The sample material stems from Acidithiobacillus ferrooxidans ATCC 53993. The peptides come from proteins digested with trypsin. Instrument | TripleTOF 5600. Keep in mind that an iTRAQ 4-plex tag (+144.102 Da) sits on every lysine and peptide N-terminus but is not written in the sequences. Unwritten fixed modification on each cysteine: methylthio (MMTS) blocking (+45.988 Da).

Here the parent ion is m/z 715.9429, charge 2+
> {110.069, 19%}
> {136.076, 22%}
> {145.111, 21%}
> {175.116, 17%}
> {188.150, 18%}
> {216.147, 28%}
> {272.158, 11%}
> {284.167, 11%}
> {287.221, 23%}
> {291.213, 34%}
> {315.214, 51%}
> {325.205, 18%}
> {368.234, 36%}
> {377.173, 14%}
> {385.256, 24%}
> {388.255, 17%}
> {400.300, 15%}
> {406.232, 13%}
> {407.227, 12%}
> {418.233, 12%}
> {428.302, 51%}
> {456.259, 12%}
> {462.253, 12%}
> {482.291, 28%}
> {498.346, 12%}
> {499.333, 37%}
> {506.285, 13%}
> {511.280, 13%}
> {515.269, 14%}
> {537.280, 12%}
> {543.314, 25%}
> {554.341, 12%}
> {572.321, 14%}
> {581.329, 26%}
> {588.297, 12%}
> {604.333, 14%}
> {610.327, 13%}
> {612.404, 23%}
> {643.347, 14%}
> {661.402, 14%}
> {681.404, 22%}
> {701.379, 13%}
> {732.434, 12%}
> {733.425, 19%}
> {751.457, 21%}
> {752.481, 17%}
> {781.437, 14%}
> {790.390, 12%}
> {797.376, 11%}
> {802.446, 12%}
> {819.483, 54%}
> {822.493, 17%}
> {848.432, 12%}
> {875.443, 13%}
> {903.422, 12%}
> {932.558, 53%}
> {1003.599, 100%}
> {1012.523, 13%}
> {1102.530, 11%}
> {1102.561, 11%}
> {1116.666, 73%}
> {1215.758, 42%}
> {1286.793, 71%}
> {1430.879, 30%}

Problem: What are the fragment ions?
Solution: 175.116 y1 +R, 385.256 y3 +PL, 498.346 y4 +L, 661.402 y5 +Y, 732.434 y6 +A, 819.483 y7 +S, 932.558 y8 +L, 1003.599 y9 +A, 1116.666 y10 +L, 1215.758 y11 +V, 216.147 b1 +A, 315.214 b2 +V, 428.302 b3 +L, 499.333 b4 +A, 368.234 y3-NH3, 802.446 y7-NH3, 752.481 b7-H2O, 188.150 a1, 287.221 a2, 400.300 a3, 1430.879 precursor, 136.076 imm(Y), 145.111 whole tag

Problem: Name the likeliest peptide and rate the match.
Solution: AVLALSAYLPLR
Chance of being right: 0.99
Not ruled out: none close

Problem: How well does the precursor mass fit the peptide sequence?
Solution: The m/z calculates to 715.9462, so the error is -4.6 ppm.

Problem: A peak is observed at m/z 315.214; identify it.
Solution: m/z 315.214 is b2: the first 2 residues (AV), charge 1+.